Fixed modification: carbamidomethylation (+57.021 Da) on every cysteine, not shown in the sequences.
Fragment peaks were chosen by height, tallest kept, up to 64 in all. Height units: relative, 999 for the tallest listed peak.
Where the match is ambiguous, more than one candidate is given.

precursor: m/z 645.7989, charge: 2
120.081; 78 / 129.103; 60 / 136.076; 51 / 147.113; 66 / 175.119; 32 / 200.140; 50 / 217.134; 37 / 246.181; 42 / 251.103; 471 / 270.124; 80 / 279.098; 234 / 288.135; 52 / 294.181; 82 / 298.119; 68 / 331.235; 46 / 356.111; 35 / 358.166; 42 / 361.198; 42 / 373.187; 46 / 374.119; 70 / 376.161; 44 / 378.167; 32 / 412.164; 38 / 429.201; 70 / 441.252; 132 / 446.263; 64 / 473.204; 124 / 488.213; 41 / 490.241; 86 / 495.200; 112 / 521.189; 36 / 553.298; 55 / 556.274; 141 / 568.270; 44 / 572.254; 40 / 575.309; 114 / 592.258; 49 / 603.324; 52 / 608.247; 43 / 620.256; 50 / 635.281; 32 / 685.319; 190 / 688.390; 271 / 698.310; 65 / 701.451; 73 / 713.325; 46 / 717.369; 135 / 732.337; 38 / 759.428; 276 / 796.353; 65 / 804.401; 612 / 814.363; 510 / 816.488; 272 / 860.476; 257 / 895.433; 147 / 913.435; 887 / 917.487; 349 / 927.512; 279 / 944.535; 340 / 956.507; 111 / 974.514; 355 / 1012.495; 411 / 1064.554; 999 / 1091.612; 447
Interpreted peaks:
120.08,imm. F
129.10,y_1-H2O
136.08,imm. Y
147.11,y_1
251.10,a_2
279.10,b_2
294.18,y_2
356.11,int(EED-H2O)
374.12,int(EED)
378.17,b_3
441.25,y_3
521.19,int(EEDF)
556.27,y_4
685.32,y_5
796.35,y_6-H2O
814.36,y_6
913.44,y_7
1012.50,y_8
First choice: DYVVEEDFFK
Reliability: 0.99
Modified residues: none | Molecular formula: C61H83N11O20 | Precursor error: +1.3 ppm | Matched intensity: 35% | Bond coverage: 8 of 9 | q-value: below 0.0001 | From protein: 26S proteasome regulatory ATPase subunit,putative (BN1205_068990, B9PN40) | Residues: 370-379 | Protein's organism: Toxoplasma gondii | Residues whose order the peaks leave open: D1-Y2
Probable second peptide in the scan: EWNTALEDALK (2+, m/z 645.32): y_3 331.24, y_4 446.26, y_6 688.39, y_7 759.43, y_8 860.48, y_9 974.51

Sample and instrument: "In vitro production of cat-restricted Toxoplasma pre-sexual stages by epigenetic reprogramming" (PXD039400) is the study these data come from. Species listed for the study: Homo sapiens and Toxoplasma gondii RH. Enzyme used for proteolysis: trypsin. Mass spectrometer: Q Exactive HF.